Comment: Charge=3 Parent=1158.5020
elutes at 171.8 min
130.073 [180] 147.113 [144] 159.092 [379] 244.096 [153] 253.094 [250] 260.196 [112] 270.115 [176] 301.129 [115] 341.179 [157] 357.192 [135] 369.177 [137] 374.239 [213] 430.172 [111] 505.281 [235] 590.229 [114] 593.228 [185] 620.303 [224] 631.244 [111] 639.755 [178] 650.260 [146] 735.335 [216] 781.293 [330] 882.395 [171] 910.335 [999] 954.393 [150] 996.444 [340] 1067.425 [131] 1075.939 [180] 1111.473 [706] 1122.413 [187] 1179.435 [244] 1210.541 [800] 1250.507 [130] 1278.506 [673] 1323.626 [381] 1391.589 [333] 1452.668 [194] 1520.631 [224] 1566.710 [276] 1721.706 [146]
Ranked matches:
1. DHGGPEGMEPDGVIESNWNEIVDNFDDMNLK [almost certain, 99%]
Modifications: none
Formula: C147H217N39O55S2
Calculated monoisotopic mass: 3472.4824 Da
Matched intensity: 89%
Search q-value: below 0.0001
Species: Gallus gallus
Order not fixed by the main ion series: D1-H2, G3-E6, G7-M8, P10-D11, S16-N17
Explained peaks: y1+ 147.113 | y2+ 260.196 | y3+ 374.239 | y4+ 505.281 | y5+ 620.303 | y6+ 735.335 | y7+ 882.395 | y8+ 996.444 | y9+ 1111.473 | y10+ 1210.541 | y11+ 1323.626 | y12+ 1452.668 | y13+ 1566.710 | b2+ 253.094 | b6+ 593.228 | b8+ 781.293 | b9+ 910.335 | b11+ 1122.413 | b12+ 1179.435 | b13+ 1278.506 | b13++ 639.755 | b14+ 1391.589 | b15+ 1520.631 | b17+ 1721.706 | b18++ 954.393 | b20++ 1075.939 | b20-NH3++ 1067.425 | a13+ 1250.507 | internal NW 301.129 | internal PDGV 369.177 | internal WNE 430.172 | imm. W 159.092

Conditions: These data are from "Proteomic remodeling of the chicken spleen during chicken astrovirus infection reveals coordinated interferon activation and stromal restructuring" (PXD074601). Sample from Gallus gallus. Spleen homogenized in SDS buffer, FASP digestion with trypsin/LysC after TCEP reduction and MMTS alkylation; nanoAcquity UPLC RP-18 160 min gradient, Q Exactive, data-dependent top-12 MS/MS, label-free quantification. Sample conditions: strain: specific-pathogen-free White Leghorn; material: spleen; time: 4 days post-infection. The digest was prepared with trypsin. The instrument used was Q Exactive.